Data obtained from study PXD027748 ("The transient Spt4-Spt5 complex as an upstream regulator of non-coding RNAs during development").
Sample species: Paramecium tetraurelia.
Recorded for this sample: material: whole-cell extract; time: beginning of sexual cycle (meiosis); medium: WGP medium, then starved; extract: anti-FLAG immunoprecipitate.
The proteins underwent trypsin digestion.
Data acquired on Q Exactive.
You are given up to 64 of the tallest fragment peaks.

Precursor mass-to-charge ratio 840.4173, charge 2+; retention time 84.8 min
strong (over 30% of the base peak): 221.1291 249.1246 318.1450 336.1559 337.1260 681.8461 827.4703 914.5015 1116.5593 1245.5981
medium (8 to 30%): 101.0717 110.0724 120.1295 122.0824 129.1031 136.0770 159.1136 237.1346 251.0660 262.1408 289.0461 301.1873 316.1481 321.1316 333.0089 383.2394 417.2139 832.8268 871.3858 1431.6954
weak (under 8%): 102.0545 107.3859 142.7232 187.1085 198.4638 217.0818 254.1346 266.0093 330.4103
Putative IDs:
* TFSVESDSPSFLHVK (confidence 0.99)
Precursor mass error: -0.1 ppm | Matched intensity: 55% | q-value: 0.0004 | From protein: Granulins domain-containing protein (GSPATT00010084001, A0CSP5) | Species: Paramecium tetraurelia | Residues the ladder does not order: T1-F2, S6-D7, P9-L12, H13-K15
Labelled peaks: y3 +HVK at 383.2394, y7 at 827.4703, y8 +S at 914.5015, y10 +SD at 1116.5593, y11 +E at 1245.5981, y13 +SV at 1431.6954, b2 +TF at 249.1246, b3 +S at 336.1559, b3-H2O at 318.1450, b4-H2O at 417.2139, a2 at 221.1291, ES internal at 217.0818, HV internal at 237.1346, SVE internal at 316.1481, imm(E) at 102.0545, imm(H) at 110.0724